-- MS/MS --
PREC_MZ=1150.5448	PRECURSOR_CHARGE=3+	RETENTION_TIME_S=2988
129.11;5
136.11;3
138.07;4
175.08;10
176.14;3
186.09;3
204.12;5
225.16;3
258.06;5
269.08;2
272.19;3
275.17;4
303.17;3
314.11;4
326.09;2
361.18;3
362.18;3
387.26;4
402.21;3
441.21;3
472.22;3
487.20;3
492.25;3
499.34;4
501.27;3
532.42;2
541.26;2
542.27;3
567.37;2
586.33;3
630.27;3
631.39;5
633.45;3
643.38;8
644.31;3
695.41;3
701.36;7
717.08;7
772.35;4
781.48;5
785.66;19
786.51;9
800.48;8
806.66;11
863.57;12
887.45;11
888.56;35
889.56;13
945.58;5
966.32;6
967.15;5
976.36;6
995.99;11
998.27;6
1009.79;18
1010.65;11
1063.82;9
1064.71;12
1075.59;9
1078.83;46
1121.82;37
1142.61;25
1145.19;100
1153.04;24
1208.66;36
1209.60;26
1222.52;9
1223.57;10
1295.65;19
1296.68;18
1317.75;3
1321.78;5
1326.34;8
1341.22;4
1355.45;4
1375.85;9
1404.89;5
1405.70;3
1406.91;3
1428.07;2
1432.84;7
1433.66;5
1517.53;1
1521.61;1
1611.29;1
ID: SENRVDVTSSFPMTETVHHSPAYSFPAATQR - fairly high, 90%
Mods: none; Molecular formula: C149H225N43O50S; Mass error: +0.6 ppm; Matched intensity: 38%; Bond coverage: 14 of 30; Protein match: DISP complex protein LRCH3 (Lrch3, Q8BVU0); Species: Mus musculus; Neutral mass: 3448.613 Da; Residues the ladder does not order: S1-E2, N3-R4, T8-S10, P12-V17, P21-S24, P26-Q30
Matched peaks: immonium Y 136.11, y(1) 175.08, b(3)-NH3 314.11, b(4) 487.20, b(5) 586.33, y(6) 643.38, y(6) isotope 644.31, b(6) 701.36, y(14)++ 785.66, b(7) 800.48, b(24)+++ 887.45, b(18)++ 1009.79, b(10) 1075.59, y(29)+++ 1078.83, b(20)++ or y(30)+++ 1121.82, y(11) 1208.66, y(11) isotope 1209.60, b(11) 1222.52, y(12) 1295.65, y(12) isotope 1296.68

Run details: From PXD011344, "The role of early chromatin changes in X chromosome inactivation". Sample: Mus musculus. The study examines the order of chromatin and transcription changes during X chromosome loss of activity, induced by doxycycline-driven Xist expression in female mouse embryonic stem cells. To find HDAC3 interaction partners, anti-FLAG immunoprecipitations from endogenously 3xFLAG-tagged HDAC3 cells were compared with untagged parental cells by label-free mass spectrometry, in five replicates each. Enzyme: trypsin. The spectra come from Orbitrap Fusion, and fragmentation was by HCD. Fragments were measured at unit resolution, so match them within 0.5 m/z.